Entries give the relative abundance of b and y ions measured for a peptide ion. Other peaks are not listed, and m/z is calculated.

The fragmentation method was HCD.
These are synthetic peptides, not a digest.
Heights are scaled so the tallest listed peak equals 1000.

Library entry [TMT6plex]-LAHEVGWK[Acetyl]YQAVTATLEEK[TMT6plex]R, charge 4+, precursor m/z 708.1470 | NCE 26
276.179[80] b3²⁺; 340.700[370] b4²⁺
390.234[220] b5²⁺; 418.745[240] b6²⁺
511.785[80] b7²⁺; 538.319[50] y7²⁺
546.640[40] y12³⁺; 551.350[60] b3
588.843[140] y8²⁺; 596.837[490] b8²⁺
603.342[80] y13³⁺; 638.377[250] y9²⁺
673.896[450] y10²⁺; 678.369[100] b9²⁺
680.393[150] b4; 684.376[40] y15³⁺
737.925[550] y11²⁺; 742.398[110] b10²⁺
777.917[70] b11²⁺; 779.461[90] b5
819.457[1000] y12²⁺; 836.483[130] b6
904.509[300] y13²⁺; 997.549[100] y14²⁺
1022.562[80] b7; 1026.060[240] y15²⁺
1075.594[90] y16²⁺

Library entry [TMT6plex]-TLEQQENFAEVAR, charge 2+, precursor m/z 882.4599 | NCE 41
175.119[1000] y1; 246.156[210] y2
331.218[920] b1; 345.224[480] y3
444.302[580] b2; 474.267[100] y4
573.345[800] b3; 692.373[140] y6
701.403[450] b4; 806.416[260] y7
829.462[250] b5; 935.458[100] y8
958.504[200] b6; 1063.517[90] y9
1072.547[230] b7; 1191.575[150] y10
1219.616[50] b8; 1290.653[30] b9
1320.618[80] y11; 1419.695[30] b10
1433.702[90] y12

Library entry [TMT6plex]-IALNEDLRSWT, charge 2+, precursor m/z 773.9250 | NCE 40
120.066[20] y1; 306.145[60] y2
343.254[640] b1; 414.291[620] b2
527.375[310] b3; 549.278[50] y4
577.840[130] b8²⁺; 621.356[40] b9²⁺
641.418[250] b4; 662.362[1000] y5
714.396[20] b10²⁺; 770.461[160] b5
777.389[80] y6; 885.488[650] b6
906.432[30] y7; 998.572[70] b7
1020.474[60] y8; 1133.559[50] y9
1204.596[140] y10